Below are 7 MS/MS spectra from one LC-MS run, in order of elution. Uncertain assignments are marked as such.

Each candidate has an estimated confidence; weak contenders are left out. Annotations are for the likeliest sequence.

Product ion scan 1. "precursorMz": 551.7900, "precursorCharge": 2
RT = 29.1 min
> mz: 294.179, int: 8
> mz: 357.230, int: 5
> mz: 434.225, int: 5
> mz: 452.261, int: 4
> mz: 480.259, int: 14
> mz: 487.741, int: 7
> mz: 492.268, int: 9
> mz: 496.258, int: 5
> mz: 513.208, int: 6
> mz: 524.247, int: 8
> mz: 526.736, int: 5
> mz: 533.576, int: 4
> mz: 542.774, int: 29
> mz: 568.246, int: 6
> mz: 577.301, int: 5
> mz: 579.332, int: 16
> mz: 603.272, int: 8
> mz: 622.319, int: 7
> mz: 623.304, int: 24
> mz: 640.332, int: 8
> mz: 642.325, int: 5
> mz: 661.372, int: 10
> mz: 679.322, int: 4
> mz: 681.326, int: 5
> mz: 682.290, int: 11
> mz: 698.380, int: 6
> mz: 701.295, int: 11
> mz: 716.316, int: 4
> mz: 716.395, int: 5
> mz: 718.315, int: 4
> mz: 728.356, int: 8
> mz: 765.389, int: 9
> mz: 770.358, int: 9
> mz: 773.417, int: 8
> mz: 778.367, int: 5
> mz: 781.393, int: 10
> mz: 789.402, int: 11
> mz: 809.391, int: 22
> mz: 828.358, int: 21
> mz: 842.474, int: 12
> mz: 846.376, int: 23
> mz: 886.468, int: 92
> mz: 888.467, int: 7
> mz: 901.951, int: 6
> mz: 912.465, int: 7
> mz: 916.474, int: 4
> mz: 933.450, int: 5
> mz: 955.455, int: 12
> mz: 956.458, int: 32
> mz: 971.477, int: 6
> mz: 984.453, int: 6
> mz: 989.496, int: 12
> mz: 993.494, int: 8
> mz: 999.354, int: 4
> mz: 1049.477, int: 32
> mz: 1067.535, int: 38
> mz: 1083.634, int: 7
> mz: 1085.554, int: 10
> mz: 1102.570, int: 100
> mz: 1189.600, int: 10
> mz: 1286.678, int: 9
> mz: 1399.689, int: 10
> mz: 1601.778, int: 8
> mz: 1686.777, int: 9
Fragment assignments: 1102.57 is precursor; 956.46 is b8; 542.77 is precursor-H2O++; 623.30 is b6; 846.38 is y7; 809.39 is b7; 828.36 is y7-H2O; 579.33 is y4; 480.26 is y3; 701.30 is y5-NH3; 781.39 is a7; 294.18 is y2; 524.25 is b5; 487.74 is y8++; 718.32 is y5
Call: KKGADVWFK and an aluminium ion in place of three protons (+23.958 Da), position not fixed by the fragments
Reliability: fairly confident, 90%
Measured neutral mass: 1101.565 Da

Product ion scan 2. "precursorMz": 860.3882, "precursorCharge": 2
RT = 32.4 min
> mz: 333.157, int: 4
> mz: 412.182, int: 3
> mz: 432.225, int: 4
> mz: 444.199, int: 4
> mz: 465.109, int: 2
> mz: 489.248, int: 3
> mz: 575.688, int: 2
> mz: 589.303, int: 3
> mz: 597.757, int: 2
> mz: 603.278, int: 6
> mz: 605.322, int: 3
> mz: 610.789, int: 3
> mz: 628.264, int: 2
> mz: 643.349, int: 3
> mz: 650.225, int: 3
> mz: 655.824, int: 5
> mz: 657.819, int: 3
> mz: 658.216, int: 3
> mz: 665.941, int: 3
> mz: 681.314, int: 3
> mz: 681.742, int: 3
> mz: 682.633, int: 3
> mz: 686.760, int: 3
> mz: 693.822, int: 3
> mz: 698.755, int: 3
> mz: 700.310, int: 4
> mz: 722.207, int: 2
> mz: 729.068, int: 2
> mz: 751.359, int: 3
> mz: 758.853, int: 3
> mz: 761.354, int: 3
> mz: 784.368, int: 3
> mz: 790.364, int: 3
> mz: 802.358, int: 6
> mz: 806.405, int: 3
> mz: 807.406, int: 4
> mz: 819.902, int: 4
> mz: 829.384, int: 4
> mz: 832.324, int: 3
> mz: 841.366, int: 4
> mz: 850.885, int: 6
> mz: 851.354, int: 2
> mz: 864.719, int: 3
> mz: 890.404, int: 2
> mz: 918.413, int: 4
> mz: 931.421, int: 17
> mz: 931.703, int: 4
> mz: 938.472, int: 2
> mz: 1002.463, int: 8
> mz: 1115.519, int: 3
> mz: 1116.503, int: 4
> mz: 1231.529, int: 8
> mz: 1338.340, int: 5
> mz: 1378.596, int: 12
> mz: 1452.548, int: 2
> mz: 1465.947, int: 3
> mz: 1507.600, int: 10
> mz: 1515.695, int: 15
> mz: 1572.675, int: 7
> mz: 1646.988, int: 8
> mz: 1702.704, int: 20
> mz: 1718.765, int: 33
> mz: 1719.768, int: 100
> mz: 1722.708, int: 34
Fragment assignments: 1719.77 is precursor; 931.42 is y10; 1515.70 is y16; 1231.53 is y13; 1002.46 is y11; 1572.68 is y17; 603.28 is y6; 333.16 is b3; 432.23 is y4; 1116.50 is y12; 700.31 is b7-H2O; 489.25 is b5
Call: FGQGVDNAAGQ[Deamidated]AGNEAGR
Reliability: leaning, 75%
Alternative assignments: FGQGVDNAAGQAGN[Deamidated]EAGR [doubtful, 15%]
These differ only in where the modification sits.
Measured neutral mass: 1718.762 Da

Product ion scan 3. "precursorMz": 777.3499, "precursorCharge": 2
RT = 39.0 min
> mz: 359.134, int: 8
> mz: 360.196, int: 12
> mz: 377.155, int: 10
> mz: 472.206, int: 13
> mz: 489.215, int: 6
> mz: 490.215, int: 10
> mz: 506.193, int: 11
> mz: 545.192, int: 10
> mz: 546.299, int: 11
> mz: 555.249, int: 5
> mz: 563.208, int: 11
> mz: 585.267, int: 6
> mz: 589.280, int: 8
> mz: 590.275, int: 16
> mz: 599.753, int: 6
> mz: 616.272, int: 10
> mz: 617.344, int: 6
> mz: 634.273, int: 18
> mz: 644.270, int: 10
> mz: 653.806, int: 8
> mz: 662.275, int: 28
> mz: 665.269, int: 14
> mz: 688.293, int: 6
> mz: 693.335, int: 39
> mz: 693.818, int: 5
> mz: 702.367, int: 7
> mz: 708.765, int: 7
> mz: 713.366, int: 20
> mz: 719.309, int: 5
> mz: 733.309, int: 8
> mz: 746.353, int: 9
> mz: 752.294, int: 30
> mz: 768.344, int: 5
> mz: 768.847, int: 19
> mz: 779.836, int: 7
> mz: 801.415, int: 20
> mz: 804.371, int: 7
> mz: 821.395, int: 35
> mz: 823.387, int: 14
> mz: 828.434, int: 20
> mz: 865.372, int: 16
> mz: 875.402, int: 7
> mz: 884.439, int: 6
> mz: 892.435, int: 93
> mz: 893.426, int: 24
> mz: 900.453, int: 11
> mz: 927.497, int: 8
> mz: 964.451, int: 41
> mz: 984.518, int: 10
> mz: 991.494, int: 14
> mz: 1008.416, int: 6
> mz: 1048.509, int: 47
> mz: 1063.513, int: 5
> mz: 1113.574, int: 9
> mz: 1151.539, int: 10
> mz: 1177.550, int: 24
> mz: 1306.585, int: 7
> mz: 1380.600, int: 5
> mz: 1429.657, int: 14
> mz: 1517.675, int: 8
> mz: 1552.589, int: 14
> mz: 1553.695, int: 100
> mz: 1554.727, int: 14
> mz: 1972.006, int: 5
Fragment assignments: 1553.70 is precursor; 892.44 is y8; 1048.51 is y10; 693.34 is y6; 821.40 is y7; 662.28 is b6; 1177.55 is y11; 828.43 is y8-CH4SO; 768.85 is precursor-NH3++; 991.49 is y9; 360.20 is y3; 546.30 is y5; 563.21 is b5; 506.19 is b4; 545.19 is b5-H2O; 984.52 is y10-CH4SO; 644.27 is b6-H2O; 653.81 is y12++; 733.31 is b7; 927.50 is y9-CH4SO; 359.13 is b3-H2O; 589.28 is y11++; 1306.59 is y12; 804.37 is y7-NH3; 875.40 is y8-NH3; 1008.42 is b9; 768.34 is precursor-H2O++
Call: GW[Trp->Kynurenin]EEGVAQM[Oxidation]SVGQR
Reliability: fairly confident, 90%
Modified residues: oxidation to kynurenine on W2 and oxidation on M9
Error: -5.6 ppm
Matched intensity: 57%
Cleavages seen: 9 of 13
Measured neutral mass: 1552.685 Da
Order not fixed by the main ion series: G1-W2, S10-V11, G12-R14

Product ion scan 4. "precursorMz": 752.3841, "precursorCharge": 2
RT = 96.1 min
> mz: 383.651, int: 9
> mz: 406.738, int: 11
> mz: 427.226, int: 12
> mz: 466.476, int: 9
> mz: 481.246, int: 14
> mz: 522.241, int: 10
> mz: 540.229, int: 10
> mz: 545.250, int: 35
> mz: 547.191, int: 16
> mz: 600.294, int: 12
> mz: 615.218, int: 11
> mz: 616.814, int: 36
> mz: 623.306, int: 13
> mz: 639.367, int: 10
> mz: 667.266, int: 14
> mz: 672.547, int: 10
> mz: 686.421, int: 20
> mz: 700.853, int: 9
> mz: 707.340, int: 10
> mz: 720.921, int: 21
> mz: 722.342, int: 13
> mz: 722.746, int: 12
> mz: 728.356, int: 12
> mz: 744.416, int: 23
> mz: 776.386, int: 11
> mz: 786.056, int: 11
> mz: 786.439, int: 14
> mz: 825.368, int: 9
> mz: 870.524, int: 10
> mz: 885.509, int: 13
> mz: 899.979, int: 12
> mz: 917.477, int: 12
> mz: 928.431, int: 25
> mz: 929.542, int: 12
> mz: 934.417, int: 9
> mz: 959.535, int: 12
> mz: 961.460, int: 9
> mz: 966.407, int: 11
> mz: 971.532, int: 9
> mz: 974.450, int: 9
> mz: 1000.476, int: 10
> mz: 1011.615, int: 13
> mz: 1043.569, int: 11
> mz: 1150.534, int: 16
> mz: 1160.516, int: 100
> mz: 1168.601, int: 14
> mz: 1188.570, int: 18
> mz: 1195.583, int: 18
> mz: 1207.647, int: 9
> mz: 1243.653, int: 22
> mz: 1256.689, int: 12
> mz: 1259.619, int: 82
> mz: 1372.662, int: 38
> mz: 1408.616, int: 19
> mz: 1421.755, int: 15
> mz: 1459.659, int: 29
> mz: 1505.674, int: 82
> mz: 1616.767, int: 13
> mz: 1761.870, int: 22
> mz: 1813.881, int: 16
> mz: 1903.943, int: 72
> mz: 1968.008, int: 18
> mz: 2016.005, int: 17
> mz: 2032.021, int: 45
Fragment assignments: 1160.52 is b10; 1372.66 is b12; 545.25 is b9++; 1243.65 is y11; 686.42 is y6; 1195.58 is b11-CH4SO; 1043.57 is y9; 974.45 is b8
Call: M[Oxidation]LAEDELRDAVLL
Reliability: confident, 98%
Modified residues: oxidation on M1
Error: -7.6 ppm
Matched intensity: 20%
Cleavages seen: 7 of 12
Measured neutral mass: 1502.754 Da
Order not fixed by the main ion series: M1-L2, A3-E4, D5-L7, V11-L12

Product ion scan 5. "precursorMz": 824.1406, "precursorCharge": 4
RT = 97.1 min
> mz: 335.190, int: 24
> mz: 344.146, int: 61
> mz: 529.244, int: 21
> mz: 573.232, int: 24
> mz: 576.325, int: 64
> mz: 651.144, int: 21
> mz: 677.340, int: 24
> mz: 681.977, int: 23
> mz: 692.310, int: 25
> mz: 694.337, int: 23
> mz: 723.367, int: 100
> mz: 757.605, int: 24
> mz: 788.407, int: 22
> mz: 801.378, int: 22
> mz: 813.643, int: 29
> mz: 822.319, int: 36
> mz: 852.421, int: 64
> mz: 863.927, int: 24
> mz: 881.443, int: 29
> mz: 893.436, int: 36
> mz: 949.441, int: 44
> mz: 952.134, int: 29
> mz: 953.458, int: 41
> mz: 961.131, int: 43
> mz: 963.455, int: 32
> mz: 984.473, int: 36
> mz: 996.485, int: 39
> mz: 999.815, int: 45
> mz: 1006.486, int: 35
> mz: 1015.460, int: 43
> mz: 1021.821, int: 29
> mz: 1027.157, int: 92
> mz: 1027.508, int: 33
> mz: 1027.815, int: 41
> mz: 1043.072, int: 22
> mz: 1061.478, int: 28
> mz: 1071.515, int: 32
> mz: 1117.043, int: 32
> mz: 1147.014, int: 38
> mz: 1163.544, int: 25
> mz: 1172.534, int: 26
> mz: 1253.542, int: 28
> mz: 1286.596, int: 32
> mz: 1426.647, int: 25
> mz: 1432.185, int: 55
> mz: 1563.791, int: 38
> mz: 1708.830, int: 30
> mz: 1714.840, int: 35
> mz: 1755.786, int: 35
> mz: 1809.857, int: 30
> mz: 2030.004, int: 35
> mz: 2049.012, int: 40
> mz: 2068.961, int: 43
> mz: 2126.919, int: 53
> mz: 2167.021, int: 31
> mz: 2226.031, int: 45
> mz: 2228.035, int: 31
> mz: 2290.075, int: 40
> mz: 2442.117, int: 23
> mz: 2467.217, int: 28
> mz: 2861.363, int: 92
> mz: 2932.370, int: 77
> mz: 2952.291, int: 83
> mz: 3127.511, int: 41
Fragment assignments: 723.37 is y6; 1027.16 is y26+++; 2861.36 is y24-H2O; 2932.37 is y25-H2O; 852.42 is y7; 576.33 is y5; 344.15 is b3; 2068.96 is b17; 953.46 is y8; 2049.01 is y18-H2O; 1563.79 is y14-H2O; 335.19 is y3; 2442.12 is b21; 788.41 is y7-CH4SO
Call: DVEAW[Oxidation]FFSKTEELNKEVASNTEM[Oxidation]IQTSK
Reliability: doubtful, 30%
Alternative assignments: anything else [leaning, 70%]
Measured neutral mass: 3292.533 Da

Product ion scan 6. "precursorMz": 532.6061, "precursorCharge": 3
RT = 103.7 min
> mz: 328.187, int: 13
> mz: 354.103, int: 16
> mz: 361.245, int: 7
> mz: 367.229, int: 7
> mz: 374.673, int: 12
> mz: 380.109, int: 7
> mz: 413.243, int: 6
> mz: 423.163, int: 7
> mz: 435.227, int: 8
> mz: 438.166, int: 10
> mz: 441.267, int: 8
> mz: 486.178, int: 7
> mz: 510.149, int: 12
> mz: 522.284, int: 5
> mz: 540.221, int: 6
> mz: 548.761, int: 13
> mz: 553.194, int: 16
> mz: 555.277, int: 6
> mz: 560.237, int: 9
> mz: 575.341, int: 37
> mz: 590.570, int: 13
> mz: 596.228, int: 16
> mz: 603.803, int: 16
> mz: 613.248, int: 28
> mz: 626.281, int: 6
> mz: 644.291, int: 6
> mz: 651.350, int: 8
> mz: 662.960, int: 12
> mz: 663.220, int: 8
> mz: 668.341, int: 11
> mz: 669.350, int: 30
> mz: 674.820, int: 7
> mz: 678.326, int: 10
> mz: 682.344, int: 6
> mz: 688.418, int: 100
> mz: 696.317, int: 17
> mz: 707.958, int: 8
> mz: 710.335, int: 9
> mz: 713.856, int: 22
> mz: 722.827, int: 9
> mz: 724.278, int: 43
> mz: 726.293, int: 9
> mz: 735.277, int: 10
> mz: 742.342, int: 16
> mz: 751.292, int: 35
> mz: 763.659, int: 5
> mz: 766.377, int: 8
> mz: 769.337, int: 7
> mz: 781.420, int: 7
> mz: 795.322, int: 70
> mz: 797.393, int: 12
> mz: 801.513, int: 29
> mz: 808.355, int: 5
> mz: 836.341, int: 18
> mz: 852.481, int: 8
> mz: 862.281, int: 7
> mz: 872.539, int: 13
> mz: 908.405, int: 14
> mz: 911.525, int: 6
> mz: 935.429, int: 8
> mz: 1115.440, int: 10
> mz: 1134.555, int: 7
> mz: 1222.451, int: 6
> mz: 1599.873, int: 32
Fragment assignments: 688.42 is y6; 795.32 is b8; 724.28 is b7; 575.34 is y5; 801.51 is y7; 596.23 is b6; 908.41 is b9; 328.19 is internal IDV; 872.54 is y8; 361.25 is y3; 413.24 is internal AIID
Call: GIGTNEQAIIDVLTK plus an aluminium ion in place of three protons (+23.958 Da), site not determined
Reliability: tentative, 40%
Alternative assignments: anything else [tentative, 60%]
Measured neutral mass: 1594.796 Da

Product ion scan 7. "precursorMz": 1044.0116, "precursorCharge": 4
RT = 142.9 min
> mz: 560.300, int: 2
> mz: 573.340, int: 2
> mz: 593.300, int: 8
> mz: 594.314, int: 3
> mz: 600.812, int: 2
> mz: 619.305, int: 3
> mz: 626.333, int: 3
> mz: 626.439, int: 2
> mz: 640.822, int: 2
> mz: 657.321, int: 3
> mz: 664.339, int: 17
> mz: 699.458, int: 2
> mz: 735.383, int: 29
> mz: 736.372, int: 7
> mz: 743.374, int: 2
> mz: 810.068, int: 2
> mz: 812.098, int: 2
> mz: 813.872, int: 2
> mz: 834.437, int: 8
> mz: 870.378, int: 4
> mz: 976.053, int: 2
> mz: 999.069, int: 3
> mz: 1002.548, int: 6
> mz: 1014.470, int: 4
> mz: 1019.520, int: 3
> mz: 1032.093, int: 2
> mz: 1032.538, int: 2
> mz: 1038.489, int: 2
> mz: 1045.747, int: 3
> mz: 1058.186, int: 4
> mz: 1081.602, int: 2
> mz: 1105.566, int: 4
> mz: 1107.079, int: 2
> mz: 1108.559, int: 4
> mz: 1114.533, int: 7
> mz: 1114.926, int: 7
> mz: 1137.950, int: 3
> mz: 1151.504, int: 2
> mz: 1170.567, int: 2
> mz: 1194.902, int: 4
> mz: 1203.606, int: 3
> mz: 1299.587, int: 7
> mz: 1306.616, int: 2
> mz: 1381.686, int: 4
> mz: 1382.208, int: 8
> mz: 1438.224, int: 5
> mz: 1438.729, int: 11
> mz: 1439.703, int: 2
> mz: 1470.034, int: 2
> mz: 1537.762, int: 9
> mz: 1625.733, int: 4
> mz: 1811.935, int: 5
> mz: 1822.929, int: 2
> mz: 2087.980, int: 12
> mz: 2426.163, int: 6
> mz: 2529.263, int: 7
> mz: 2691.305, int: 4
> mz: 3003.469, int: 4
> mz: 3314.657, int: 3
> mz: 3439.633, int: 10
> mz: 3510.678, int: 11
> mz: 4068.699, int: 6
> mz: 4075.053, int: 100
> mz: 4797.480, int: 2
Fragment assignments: 735.38 is y7; 664.34 is y6; 1438.73 is b26++ isotope; 834.44 is y8; 593.30 is y5; 1002.55 is y10; 2426.16 is b21; 1438.22 is b26++; 2691.31 is b24; 1625.73 is b14-H2O; 1381.69 is b25++; 1019.52 is precursor-H3PO4++++; 600.81 is y12-H3PO4++; 1151.50 is y11-H2O; 1107.08 is y21++
Call: LPEEWSQWLGGSSWPGYVRPLPPAAIES[Phospho]PAVAAPAYSR
Reliability: fairly confident, 90%
Modified residues: phosphorylation on S28
Error: -0.6 ppm
Matched intensity: 27%
Cleavages seen: 10 of 37
Measured neutral mass: 4172.017 Da
Order not fixed by the main ion series: L1-Y17, V18-L21, P22-A24, E27-S28, P29-A30, P34-R38

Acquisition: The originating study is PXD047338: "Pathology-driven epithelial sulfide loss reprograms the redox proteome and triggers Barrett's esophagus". Sample source (organism): Homo sapiens. Sample details: material: esophageal biopsy. The protein sample was treated with trypsin for digestion. Instrument | timsTOF Pro 2.